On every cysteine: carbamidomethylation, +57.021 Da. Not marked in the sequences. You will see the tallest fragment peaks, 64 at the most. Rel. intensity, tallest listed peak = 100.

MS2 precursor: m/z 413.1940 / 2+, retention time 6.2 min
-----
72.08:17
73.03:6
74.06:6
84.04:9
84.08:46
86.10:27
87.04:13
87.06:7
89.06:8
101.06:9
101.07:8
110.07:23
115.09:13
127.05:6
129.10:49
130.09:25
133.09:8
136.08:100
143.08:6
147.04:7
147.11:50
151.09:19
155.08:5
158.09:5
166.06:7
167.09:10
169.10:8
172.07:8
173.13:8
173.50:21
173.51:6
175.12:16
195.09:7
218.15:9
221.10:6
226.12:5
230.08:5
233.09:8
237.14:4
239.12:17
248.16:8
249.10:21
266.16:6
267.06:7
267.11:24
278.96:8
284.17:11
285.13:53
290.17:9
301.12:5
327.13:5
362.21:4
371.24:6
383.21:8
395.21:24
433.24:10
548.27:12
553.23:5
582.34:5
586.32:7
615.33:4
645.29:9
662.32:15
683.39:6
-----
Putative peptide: YNDANTK (99%)
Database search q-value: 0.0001; Source protein: Vacuolar transporter chaperone complex subunit 1 (VTC1, P40046); Organism: Saccharomyces cerevisiae
Fragment ions:
-----
72.08:17 unassigned
73.03:6 unassigned
74.06:6 imm(T)
84.04:9 unassigned
84.08:46 imm(K-NH3)
86.10:27 unassigned
87.04:13 unassigned
87.06:7 imm(N)
89.06:8 unassigned
101.06:9 unassigned
101.07:8 unassigned
110.07:23 unassigned
115.09:13 unassigned
127.05:6 unassigned
129.10:49 y1-H2O
130.09:25 y1-NH3
133.09:8 unassigned
136.08:100 imm(Y)
143.08:6 unassigned
147.04:7 unassigned
147.11:50 y1
151.09:19 unassigned
155.08:5 unassigned
158.09:5 unassigned
166.06:7 unassigned
167.09:10 unassigned
169.10:8 unassigned
172.07:8 unassigned
173.13:8 unassigned
173.50:21 unassigned
173.51:6 unassigned
175.12:16 unassigned
195.09:7 unassigned
218.15:9 unassigned
221.10:6 unassigned
226.12:5 unassigned
230.08:5 unassigned
233.09:8 unassigned
237.14:4 unassigned
239.12:17 unassigned
248.16:8 y2
249.10:21 unassigned
266.16:6 unassigned
267.06:7 unassigned
267.11:24 unassigned
278.96:8 unassigned
284.17:11 unassigned
285.13:53 unassigned
290.17:9 unassigned
301.12:5 int(NDA)
327.13:5 unassigned
362.21:4 y3
371.24:6 unassigned
383.21:8 unassigned
395.21:24 unassigned
433.24:10 y4
548.27:12 y5
553.23:5 unassigned
582.34:5 unassigned
586.32:7 unassigned
615.33:4 unassigned
645.29:9 y6-NH3
662.32:15 y6
683.39:6 unassigned
-----

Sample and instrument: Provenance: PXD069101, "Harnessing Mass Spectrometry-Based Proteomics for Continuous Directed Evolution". Taxon: Saccharomyces cerevisiae. Experimental condition: method: nano C18 LC, Orbitrap Fusion DDA, label-free. Enzyme: trypsin. Fragmentation was carried out by HCD.